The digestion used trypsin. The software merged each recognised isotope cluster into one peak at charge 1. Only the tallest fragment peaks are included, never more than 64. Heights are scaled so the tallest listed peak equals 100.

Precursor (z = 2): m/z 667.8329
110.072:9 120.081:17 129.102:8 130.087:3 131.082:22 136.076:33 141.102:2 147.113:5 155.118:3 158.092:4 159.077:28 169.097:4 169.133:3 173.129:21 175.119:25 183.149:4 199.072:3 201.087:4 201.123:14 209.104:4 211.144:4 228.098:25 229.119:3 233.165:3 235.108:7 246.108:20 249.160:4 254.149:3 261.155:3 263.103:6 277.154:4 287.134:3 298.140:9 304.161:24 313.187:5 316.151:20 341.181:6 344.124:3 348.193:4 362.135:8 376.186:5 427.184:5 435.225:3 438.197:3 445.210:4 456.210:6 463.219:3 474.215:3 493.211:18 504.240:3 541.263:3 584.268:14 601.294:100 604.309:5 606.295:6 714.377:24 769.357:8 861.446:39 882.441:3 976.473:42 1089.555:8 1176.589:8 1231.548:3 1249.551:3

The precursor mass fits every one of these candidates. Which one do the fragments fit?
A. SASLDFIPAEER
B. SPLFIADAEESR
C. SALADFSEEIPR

SASLDFIPAEER, labeled A. The b and y ions that match come to 12 for A, 1 for B and 3 for C.

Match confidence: near certain
Ion assignments: 601.29 = y_5 | 976.47 = y_8 | 861.45 = y_7 | 159.08 = b_2 | 175.12 = y_1 | 228.10 = b_3-H2O | 714.38 = y_6 | 304.16 = y_2 | 131.08 = a_2 | 173.13 = int. SL-CO | 246.11 = b_3 | 316.15 = int. SLD | 120.08 = immonium F | 584.27 = y_5-NH3 | 201.12 = int. SL | 298.14 = int. PAE | 1089.56 = y_9 | 1176.59 = y_10 | 235.11 = int. DF-CO | 456.21 = b_5-H2O | 263.10 = int. DF | 341.18 = b_4-H2O | 376.19 = int. LDF | 427.18 = int. PAEE | 201.09 = int. AE | 169.10 = int. PA | 183.15 = int. IP-CO | 211.14 = int. IP | 158.09 = y_1-NH3 | 474.22 = b_5 | 229.12 = int. LD | 463.22 = int. SLDF | 504.24 = y_4 | 287.13 = y_2-NH3 | 141.10 = int. PA-CO